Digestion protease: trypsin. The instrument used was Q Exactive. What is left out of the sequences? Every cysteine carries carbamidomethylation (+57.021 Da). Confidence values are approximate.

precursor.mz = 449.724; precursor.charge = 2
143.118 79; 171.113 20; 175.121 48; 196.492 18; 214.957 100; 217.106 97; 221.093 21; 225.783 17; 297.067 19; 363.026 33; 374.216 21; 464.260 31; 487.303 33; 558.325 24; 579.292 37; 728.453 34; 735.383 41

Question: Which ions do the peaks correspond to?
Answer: y1 175.121, y7 735.383, y5 579.292, y4 464.260, b2 221.093

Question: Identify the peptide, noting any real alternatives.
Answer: YGVDAFAR
Chance of being right: 0.99
Also possible: none

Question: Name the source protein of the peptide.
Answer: Tryptophan synthase alpha chain (trpA, P9WFY1), residues 115 to 122.

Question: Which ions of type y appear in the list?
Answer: y1, y4, y5 and y7.

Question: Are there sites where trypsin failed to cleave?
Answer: The peptide contains none.